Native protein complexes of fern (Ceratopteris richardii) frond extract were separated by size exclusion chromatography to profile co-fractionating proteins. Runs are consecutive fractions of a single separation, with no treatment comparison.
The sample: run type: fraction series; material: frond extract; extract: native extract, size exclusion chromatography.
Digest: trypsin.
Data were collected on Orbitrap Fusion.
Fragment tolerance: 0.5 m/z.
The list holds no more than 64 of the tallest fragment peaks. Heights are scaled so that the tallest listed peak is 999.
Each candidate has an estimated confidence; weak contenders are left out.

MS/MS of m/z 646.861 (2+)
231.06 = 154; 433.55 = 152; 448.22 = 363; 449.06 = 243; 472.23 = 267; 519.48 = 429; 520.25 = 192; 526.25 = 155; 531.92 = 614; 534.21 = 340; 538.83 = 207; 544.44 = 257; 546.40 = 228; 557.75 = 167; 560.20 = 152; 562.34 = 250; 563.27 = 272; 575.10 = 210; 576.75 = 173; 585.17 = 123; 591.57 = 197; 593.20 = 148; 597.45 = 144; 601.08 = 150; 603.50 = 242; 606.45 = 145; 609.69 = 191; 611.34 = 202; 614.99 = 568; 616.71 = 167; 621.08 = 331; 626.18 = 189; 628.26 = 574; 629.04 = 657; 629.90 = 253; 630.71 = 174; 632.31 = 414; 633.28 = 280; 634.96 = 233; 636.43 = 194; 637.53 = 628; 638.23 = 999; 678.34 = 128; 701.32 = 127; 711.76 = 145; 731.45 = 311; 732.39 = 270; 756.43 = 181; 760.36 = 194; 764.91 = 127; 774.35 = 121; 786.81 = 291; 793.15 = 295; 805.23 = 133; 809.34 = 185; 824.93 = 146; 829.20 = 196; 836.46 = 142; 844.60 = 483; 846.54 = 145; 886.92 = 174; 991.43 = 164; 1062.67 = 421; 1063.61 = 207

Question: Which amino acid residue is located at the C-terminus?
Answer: The residue is lysine (K).

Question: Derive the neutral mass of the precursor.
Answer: The m/z less the proton mass (1.00728), all multiplied by 2, is 1291.707 Da.

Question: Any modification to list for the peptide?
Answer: The answer is yes: oxidation on M4.

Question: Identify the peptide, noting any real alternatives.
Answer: TEAM(ox)IVLATLSK
Confidence: very strong

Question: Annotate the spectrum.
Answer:
448.22: y4
519.48: y5 +A
632.31: y6 +L
731.45: y7 +V
844.60: y8 +I
991.43: y9 +M(ox)
1062.67: y10 +A
531.92: y10 2+
231.06: b2 +TE
562.34: b5 +AM(ox)I
774.35: b7 +VL
756.43: b7-H2O
638.23: precursor-H2O 2+
1063.61: y10 isotope